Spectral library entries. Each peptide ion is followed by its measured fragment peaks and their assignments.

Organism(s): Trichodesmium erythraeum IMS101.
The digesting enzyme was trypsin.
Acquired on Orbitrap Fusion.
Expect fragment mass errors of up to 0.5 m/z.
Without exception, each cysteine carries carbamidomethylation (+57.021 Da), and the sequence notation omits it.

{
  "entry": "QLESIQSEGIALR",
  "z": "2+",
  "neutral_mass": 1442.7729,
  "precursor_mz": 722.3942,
  "msms": [[873.43,1000,"y8"],[745.36,816,"y7"],[1073.58,634,"y10"],[1202.60,606,"y11"],[874.52,490,"y8 iso1"],[539.33,438],[529.30,359,"y5"],[197.09,354],[1203.61,295,"y11 iso1"],[986.51,289,"y9"],[175.13,281,"y1"],[1074.61,268,"y10 iso1"],[856.42,255,"y8-NH3"],[214.15,247,"a2"],[354.17,247,"b3-NH3"],[870.35,240],[713.37,237,"precursor-H2O++"],[540.23,232],[242.09,227,"b2"],[224.09,214,"b2-H2O"],[196.13,206],[656.30,201],[746.42,197,"y7 iso1"],[713.82,195],[530.24,192],[422.14,187],[441.15,185,"b4-NH3"],[199.17,183],[353.14,178,"b3-H2O"],[934.28,177],[225.11,170],[359.20,168,"y3"],[136.07,157],[969.41,154,"y9-NH3"],[987.49,152,"y9 iso1"],[806.47,149],[579.98,149],[855.41,149,"y8-H2O"],[440.21,142,"b4-H2O"],[857.43,138,"y8-NH3 iso1"]]
}
Certainty: 0.99

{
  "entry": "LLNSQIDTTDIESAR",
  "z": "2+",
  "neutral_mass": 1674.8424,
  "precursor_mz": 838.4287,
  "msms": [[1007.39,1000,"y9"],[1008.48,720,"y9 iso1"],[1120.49,713,"y10"],[1121.42,588,"y10 iso1"],[892.38,568,"y8"],[199.19,496,"a2"],[575.26,495,"y5"],[893.38,398,"y8 iso1"],[791.28,381,"y7"],[1009.44,324],[576.27,324],[333.10,323,"y3"],[765.13,307],[1122.50,298],[1248.49,271,"y11"],[227.10,262,"b2"],[738.71,249],[795.04,245],[330.11,244],[381.10,217],[918.39,200],[1336.44,198,"y12 iso1"],[951.71,197],[228.17,196],[462.26,194,"y4"],[1335.63,194,"y12"],[443.17,191],[894.44,178],[1450.65,172],[894.92,166],[800.41,165],[847.11,164],[818.44,161],[743.65,158],[175.14,153,"y1"],[1232.59,152],[1249.69,152,"y11 iso1"],[1449.53,150,"y13"],[428.18,149,"b4"],[136.09,144]]
}
Certainty: 0.99

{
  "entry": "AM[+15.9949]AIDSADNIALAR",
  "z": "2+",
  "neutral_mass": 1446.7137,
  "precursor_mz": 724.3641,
  "msms": [[1045.42,1000,"y10"],[930.42,514,"y9"],[290.07,512,"b3"],[219.06,454,"b2"],[1229.63,418,"y12"],[657.35,382,"y6"],[138.07,356],[1046.45,326,"y10 iso1"],[1158.53,245,"y11"],[1230.56,234,"y12 iso1"],[936.29,215],[931.41,191,"y9 iso1"],[843.36,185,"y8"],[1134.46,184],[1035.31,180],[1159.61,169,"y11 iso1"],[772.39,168,"y7"],[616.22,168],[274.17,161],[175.16,151,"y1"],[201.98,146],[773.39,146],[430.23,123,"y4"],[578.37,119],[287.08,119],[414.18,108],[297.09,106],[937.48,106],[628.11,99],[658.37,98,"y6 iso1"],[770.21,98],[663.03,97],[1036.49,96],[158.00,95,"y1-NH3"],[598.24,93],[543.32,92,"y5"],[359.13,91,"y3"],[1028.36,90,"y10-NH3"],[844.48,89,"y8 iso1"],[588.15,84,"b6-NH3"]]
}
Certainty: 0.99

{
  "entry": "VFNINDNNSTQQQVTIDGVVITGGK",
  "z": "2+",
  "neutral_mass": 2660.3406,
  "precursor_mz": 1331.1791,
  "msms": [[362.12,1000,"y4"],[1059.54,728,"y11"],[574.36,722,"y6"],[475.27,701,"y5"],[730.42,608,"y8"],[1060.50,524,"y11 iso1"],[845.44,469,"y9"],[958.48,423,"y10"],[360.99,330,"b3"],[361.32,329],[731.45,312,"y8 iso1"],[261.10,309,"y3"],[458.41,244],[1399.53,237],[567.16,225],[703.21,222,"b6"],[726.29,219],[575.34,204,"y6 iso1"],[457.21,202,"b4-NH3 or y5-H2O"],[846.39,200,"y9 iso1"],[476.26,199,"y5 iso1"],[673.42,195,"y7"],[817.38,193,"b7"],[570.25,190,"b5-H2O"],[781.83,186],[852.31,184],[363.16,172,"y4 iso1"],[938.26,172],[779.15,166],[455.11,165],[469.21,163],[863.32,160],[472.25,159],[147.05,159,"y1"],[371.11,158],[527.20,157],[668.18,157],[850.82,154],[588.32,154,"b5"],[984.43,154]]
}
Certainty: 0.99